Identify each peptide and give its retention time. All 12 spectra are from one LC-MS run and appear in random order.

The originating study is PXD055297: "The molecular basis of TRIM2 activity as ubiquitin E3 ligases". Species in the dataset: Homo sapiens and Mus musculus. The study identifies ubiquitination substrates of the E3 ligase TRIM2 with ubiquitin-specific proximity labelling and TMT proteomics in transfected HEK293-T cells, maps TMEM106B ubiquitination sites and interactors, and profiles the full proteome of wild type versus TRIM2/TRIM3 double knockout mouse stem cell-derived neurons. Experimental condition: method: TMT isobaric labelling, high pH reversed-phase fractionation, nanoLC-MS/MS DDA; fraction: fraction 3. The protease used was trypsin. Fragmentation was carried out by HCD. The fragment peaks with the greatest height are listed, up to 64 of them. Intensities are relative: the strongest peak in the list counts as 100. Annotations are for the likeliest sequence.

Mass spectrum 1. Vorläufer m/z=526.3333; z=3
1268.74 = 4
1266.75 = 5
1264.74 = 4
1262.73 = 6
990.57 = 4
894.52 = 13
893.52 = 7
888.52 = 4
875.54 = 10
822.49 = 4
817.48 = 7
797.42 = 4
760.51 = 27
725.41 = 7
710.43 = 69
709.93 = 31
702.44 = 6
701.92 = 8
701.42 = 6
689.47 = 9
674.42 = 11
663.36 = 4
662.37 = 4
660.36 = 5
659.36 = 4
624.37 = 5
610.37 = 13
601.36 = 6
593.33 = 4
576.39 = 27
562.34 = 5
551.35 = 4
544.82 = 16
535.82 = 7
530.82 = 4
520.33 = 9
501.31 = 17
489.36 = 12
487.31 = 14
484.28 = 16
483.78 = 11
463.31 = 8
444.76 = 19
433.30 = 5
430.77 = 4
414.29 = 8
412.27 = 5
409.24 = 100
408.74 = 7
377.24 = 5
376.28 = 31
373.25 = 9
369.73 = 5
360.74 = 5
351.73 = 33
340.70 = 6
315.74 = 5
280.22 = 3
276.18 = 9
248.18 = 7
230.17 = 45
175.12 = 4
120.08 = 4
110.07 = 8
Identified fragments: 376.28: y1+ | 489.36: y2+ | 576.39: y3+ | 689.47: y4+ | 760.51: y5+ | 875.54: y6+ | 990.57: y7+ | 351.73: b2++ | 817.48: b3+ | 409.24: b3++ | 888.52: b4+ | 444.76: b4++ | 501.31: b5++ | 544.82: b6++ | 601.36: b7++ | 535.82: b6-H2O++ | 520.33: p-H2O+++ | 230.17: tag ion
Proposed peptide: [TMT6plex]-K[TMT6plex]DDALSLK[TMT6plex] (99%)
RT (min): 46.6

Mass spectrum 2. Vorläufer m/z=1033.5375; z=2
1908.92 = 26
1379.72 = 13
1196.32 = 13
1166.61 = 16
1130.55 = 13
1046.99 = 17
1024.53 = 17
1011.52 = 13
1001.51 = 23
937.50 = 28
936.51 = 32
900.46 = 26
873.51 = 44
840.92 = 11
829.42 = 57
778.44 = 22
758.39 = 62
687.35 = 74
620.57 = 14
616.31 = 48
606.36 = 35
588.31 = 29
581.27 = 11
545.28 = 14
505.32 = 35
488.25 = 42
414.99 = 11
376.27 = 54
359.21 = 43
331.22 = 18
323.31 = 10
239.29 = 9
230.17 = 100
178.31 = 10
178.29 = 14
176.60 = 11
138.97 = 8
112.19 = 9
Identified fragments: 376.27: y1+ | 505.32: y2+ | 606.36: y3+ | 778.44: y5+ | 936.51: y7+ | 1166.61: y9+ | 1379.72: y12+ | 359.21: b1+ | 488.25: b2+ | 545.28: b3+ | 616.31: b4+ | 687.35: b5+ | 758.39: b6+ | 829.42: b7+ | 900.46: b8+ | 1001.51: b9+ | 1130.55: b10+ | 331.22: a1+ | 588.31: a4+ | 1024.53: p-H2O++ | 230.17: tag ion
Proposed peptide: [TMT6plex]-EEGAAAAATEGTTATEK[TMT6plex] (99%)
RT (min): 33.7

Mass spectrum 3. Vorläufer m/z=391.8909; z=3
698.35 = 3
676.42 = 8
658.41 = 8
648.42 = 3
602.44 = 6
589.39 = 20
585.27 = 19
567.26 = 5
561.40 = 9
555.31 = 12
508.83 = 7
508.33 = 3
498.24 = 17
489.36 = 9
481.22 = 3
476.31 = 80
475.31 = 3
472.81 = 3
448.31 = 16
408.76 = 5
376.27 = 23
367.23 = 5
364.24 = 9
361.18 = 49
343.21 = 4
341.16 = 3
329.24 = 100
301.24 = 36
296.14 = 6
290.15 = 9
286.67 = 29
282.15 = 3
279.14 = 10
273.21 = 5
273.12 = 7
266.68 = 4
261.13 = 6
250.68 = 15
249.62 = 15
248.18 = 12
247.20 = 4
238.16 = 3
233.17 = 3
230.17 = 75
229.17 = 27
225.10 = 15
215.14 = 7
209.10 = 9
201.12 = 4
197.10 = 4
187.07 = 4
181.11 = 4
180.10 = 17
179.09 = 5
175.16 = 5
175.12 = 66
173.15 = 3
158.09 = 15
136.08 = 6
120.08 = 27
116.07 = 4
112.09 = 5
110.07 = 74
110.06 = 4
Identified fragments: 175.12: y1+ | 290.15: y2+ | 361.18: y3+ | 498.24: y4+ | 249.62: y4++ | 585.27: y5+ | 698.35: y6+ | 329.24: b1+ | 476.31: b2+ | 589.39: b3+ | 676.42: b4+ | 158.09: y1-NH3+ | 273.12: y2-NH3+ | 481.22: y4-NH3+ | 567.26: y5-H2O+ | 658.41: b4-H2O+ | 301.24: a1+ | 448.31: a2+ | 561.40: a3+ | 181.11: HA-CO internal | 187.07: AD internal | 197.10: SH-CO internal | 201.12: LS internal | 209.10: HA internal | 225.10: SH internal | 296.14: SHA internal | 110.07: imm(H) | 112.09: imm(R-NH3) | 120.08: imm(F) | 230.17: tag ion
Proposed peptide: [TMT6plex]-VFLSHADR (99%)
RT (min): 34.1

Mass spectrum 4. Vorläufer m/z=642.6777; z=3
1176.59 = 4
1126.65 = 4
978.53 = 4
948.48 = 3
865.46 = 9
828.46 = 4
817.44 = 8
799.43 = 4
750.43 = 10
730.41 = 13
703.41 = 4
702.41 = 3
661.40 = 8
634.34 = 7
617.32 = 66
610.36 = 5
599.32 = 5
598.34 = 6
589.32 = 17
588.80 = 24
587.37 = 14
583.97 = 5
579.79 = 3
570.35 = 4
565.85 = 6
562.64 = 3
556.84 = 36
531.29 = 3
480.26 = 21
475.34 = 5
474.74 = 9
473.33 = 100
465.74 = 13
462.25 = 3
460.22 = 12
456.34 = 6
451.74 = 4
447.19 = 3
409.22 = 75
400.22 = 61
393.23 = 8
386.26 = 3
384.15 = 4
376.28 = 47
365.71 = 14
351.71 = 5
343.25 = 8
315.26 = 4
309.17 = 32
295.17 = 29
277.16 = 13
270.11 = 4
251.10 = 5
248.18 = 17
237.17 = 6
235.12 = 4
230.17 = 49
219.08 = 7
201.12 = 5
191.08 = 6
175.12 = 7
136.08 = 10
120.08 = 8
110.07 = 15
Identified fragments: 376.28: y1+ | 473.33: y2+ | 237.17: y2++ | 587.37: y3+ | 750.43: y4+ | 865.46: y5+ | 393.23: b1+ | 480.26: b2+ | 617.32: b3+ | 309.17: b3++ | 730.41: b4+ | 365.71: b4++ | 817.44: b5+ | 409.22: b5++ | 948.48: b6+ | 474.74: b6++ | 531.29: b7++ | 1176.59: b8+ | 588.80: b8++ | 570.35: y3-NH3+ | 462.25: b2-H2O+ | 599.32: b3-H2O+ | 799.43: b5-H2O+ | 400.22: b5-H2O++ | 465.74: b6-H2O++ | 579.79: b8-H2O++ | 702.41: a4+ | 191.08: SM-CO internal | 201.12: IS internal | 219.08: SM internal | 447.19: SMLD internal | 110.07: imm(H) | 136.08: imm(Y) | 230.17: tag ion
Proposed peptide: [TMT6plex]-YSHISMLDYNPK[TMT6plex] (99%)
RT (min): 57.6

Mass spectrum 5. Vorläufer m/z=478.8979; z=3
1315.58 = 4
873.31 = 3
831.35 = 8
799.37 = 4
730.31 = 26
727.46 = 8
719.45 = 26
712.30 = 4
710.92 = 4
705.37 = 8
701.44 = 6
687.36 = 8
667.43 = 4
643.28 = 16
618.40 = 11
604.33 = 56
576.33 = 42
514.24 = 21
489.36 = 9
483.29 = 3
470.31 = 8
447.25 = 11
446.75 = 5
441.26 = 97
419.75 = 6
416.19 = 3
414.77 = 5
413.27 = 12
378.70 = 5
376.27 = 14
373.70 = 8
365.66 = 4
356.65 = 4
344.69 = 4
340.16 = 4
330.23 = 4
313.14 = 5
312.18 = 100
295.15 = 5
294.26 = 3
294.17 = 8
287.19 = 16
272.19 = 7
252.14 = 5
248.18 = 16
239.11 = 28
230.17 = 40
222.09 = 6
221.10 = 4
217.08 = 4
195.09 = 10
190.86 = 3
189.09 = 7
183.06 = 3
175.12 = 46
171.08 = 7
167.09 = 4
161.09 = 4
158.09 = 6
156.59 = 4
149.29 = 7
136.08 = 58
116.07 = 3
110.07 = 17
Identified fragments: 175.12: y1+ | 312.18: y2+ | 156.59: y2++ | 514.24: y4+ | 643.28: y5+ | 730.31: y6+ | 365.66: y6++ | 831.35: y7+ | 416.19: y7++ | 287.19: b1+ | 441.26: b3+ | 604.33: b4+ | 705.37: b5+ | 158.09: y1-NH3+ | 294.17: y2-H2O+ | 295.15: y2-NH3+ | 313.14: y5-H2O++ | 712.30: y6-H2O+ | 356.65: y6-H2O++ | 687.36: b5-H2O+ | 413.27: a3+ | 576.33: a4+ | 161.09: TS-CO internal | 171.08: TS-H2O internal | 189.09: TS internal | 217.08: SE internal | 110.07: imm(H) | 136.08: imm(Y) | 230.17: tag ion
Proposed peptide: [TMT6plex]-GPGYTSESDHR (99%)
RT (min): 16.8

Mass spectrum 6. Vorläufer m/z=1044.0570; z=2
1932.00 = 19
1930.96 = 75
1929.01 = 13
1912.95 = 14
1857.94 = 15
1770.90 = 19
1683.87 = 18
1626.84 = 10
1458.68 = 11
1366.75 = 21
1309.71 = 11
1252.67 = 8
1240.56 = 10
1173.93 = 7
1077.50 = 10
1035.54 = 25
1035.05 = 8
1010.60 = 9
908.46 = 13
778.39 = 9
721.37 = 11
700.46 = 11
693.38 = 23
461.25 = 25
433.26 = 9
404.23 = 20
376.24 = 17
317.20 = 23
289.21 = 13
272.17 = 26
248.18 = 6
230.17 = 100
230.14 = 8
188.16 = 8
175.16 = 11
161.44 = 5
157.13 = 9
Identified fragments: 272.17: y2+ | 700.46: y4+ | 1010.60: y6+ | 1309.71: y10+ | 1366.75: y11+ | 1626.84: y13+ | 1683.87: y14+ | 1770.90: y15+ | 317.20: b1+ | 404.23: b2+ | 461.25: b3+ | 721.37: b5+ | 778.39: b6+ | 1077.50: b10+ | 1240.56: b11+ | 1458.68: b13+ | 908.46: b14++ | 289.21: a1+ | 376.24: a2+ | 433.26: a3+ | 693.38: a5+ | 1035.05: p-H2O++ | 1035.54: p-NH3++ | 230.17: tag ion
Proposed peptide: [TMT6plex]-SSGPYGGGGQYFAK[TMT6plex]PR (99%)
RT (min): 43.3

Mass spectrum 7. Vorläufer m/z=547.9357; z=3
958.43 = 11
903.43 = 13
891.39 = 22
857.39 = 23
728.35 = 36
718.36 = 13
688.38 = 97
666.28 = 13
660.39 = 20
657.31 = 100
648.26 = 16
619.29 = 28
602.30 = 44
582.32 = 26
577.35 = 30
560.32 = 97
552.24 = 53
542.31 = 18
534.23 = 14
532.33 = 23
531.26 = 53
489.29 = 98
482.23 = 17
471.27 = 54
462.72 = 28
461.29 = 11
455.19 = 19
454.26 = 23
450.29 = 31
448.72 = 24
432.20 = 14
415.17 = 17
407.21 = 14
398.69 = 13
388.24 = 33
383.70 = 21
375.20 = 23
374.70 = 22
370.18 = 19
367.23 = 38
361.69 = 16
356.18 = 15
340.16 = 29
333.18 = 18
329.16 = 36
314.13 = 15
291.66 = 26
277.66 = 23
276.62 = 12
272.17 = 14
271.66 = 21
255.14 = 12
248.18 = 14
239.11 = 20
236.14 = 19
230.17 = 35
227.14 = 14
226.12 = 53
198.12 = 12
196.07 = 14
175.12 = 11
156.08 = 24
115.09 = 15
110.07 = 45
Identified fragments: 175.12: y1+ | 482.23: y4+ | 619.29: y5+ | 718.36: y6+ | 903.43: y8+ | 531.26: b3+ | 602.30: b4+ | 370.18: b5++ | 398.69: b6++ | 462.72: b7++ | 388.24: a2+ | 110.07: imm(H) | 230.17: tag ion
Proposed peptide: [TMT6plex]-EGDAHGQVHSYGR (99%)
RT (min): 15.4

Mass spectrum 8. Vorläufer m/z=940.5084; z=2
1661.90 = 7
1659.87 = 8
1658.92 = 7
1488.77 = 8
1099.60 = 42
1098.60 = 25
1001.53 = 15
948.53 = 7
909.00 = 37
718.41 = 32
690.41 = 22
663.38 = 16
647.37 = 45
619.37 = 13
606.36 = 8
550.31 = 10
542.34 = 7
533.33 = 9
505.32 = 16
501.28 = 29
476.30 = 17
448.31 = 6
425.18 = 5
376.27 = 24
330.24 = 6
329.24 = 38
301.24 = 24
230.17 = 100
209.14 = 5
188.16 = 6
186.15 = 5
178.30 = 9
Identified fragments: 376.27: y1+ | 505.32: y2+ | 606.36: y3+ | 329.24: b1+ | 476.30: b2+ | 533.33: b3+ | 647.37: b4+ | 718.41: b5+ | 1098.60: y8-CH4SO+ | 301.24: a1+ | 448.31: a2+ | 619.37: a4+ | 690.41: a5+ | 230.17: tag ion
Proposed peptide: [TMT6plex]-VFGNAPPNTM[Oxidation]TEK[TMT6plex] (90%)
RT (min): 47.0

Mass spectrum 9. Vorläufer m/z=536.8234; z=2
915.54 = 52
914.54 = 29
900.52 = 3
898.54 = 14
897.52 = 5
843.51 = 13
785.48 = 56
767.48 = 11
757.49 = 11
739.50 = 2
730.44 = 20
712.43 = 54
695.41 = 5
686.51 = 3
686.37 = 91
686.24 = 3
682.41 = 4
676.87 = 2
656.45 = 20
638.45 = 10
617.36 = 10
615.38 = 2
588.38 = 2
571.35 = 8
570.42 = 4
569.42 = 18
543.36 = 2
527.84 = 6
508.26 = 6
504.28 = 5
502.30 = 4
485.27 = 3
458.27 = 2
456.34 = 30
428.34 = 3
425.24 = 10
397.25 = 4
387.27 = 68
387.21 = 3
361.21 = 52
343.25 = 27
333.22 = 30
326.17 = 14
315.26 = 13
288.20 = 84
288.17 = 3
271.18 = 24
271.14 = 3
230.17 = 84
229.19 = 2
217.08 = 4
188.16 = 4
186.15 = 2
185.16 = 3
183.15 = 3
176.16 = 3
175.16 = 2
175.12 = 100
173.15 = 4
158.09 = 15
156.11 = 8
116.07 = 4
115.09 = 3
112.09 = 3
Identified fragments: 175.12: y1+ | 288.20: y2+ | 387.27: y3+ | 502.30: y4+ | 615.38: y5+ | 712.43: y6+ | 361.21: b1+ | 458.27: b2+ | 571.35: b3+ | 686.37: b4+ | 158.09: y1-NH3+ | 271.18: y2-NH3+ | 485.27: y4-NH3+ | 695.41: y6-NH3+ | 333.22: a1+ | 543.36: a3+ | 326.17: PLD internal | 425.24: PLDV internal | 112.09: imm(R-NH3) | 230.17: tag ion
Proposed peptide: [TMT6plex]-MPLDVLR (99%)
RT (min): 68.8

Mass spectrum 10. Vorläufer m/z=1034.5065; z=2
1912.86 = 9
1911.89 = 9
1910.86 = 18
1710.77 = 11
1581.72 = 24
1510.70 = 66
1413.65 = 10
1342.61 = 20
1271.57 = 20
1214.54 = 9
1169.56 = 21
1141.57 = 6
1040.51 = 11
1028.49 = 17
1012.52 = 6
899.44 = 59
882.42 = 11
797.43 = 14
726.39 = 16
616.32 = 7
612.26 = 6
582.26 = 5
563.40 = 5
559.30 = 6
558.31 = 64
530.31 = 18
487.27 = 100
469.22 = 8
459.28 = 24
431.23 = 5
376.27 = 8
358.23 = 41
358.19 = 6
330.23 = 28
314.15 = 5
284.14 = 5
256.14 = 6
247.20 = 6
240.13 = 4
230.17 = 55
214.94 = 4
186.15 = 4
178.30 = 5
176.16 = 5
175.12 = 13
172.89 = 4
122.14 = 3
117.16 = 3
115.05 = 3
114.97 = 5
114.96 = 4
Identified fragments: 175.12: y1+ | 431.23: y3+ | 559.30: y4+ | 616.32: y5+ | 899.44: y7+ | 1028.49: y8+ | 1214.54: y10+ | 1271.57: y11+ | 1342.61: y12+ | 1413.65: y13+ | 1510.70: y14+ | 1581.72: y15+ | 1710.77: y16+ | 358.23: b1+ | 487.27: b2+ | 558.31: b3+ | 726.39: b5+ | 797.43: b6+ | 1040.51: b9+ | 1169.56: b10+ | 882.42: y7-NH3+ | 330.23: a1+ | 459.28: a2+ | 530.31: a3+ | 1012.52: a9+ | 1141.57: a10+ | 115.05: GG internal | 240.13: APA internal | 256.14: PW-CO internal | 284.14: PW internal | 314.15: GQQ internal | 469.22: PWGQ internal | 230.17: tag ion
Proposed peptide: [TMT6plex]-QEAPAAGGEEPWGQQQR (99%)
RT (min): 35.3

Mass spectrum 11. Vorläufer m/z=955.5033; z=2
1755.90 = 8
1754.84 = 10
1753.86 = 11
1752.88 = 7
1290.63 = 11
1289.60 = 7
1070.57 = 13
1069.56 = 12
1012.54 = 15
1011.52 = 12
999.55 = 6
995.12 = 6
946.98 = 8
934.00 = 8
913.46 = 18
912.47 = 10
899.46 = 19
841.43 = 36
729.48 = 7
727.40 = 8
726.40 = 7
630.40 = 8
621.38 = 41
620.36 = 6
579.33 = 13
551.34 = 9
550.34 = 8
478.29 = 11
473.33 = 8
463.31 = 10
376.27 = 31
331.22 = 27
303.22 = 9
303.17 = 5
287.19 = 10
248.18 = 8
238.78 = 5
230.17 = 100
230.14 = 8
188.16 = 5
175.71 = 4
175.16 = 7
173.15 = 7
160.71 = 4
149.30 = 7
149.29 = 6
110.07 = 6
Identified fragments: 376.27: y1+ | 463.31: y2+ | 550.34: y3+ | 621.38: y4+ | 899.46: y6+ | 1069.56: y8+ | 331.22: b1+ | 478.29: b2+ | 579.33: b3+ | 726.40: b4+ | 841.43: b5+ | 912.47: b6+ | 1011.52: b7+ | 303.22: a1+ | 551.34: a3+ | 946.98: p-NH3++ | 230.17: tag ion | 1012.54: b7+ iso1 | 1070.57: y8+ iso1
Proposed peptide: [TMT6plex]-TFTFDAVYDASSK[TMT6plex] (99%)
RT (min): 75.0

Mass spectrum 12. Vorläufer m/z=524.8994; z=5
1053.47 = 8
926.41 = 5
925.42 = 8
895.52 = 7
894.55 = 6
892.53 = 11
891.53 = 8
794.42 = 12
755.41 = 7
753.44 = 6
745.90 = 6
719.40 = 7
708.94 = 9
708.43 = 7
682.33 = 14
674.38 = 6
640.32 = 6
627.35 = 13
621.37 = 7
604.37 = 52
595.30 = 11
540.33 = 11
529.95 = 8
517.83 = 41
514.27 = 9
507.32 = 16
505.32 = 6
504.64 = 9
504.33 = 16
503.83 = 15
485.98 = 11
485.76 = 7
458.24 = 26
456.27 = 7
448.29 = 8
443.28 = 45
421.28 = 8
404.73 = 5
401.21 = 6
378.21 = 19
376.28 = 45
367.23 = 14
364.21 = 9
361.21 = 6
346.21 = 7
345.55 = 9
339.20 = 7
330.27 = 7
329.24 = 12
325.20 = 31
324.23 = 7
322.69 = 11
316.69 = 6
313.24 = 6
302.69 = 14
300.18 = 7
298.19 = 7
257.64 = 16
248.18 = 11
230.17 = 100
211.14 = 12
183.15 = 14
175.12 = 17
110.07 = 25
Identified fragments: 175.12: y1+ | 401.21: y3+ | 458.24: y4+ | 595.30: y5+ | 682.33: y6+ | 925.42: y8+ | 1053.47: y9+ | 640.32: y11++ | 329.24: b1+ | 443.28: b2+ | 540.33: b3+ | 339.20: b4++ | 517.83: b5++ | 345.55: b5+++ | 324.23: PIL internal | 421.28: PPIL internal | 110.07: imm(H) | 230.17: tag ion
Proposed peptide: [TMT6plex]-VNPHK[TMT6plex]PPILIQNESHGPER (99%)
RT (min): 39.9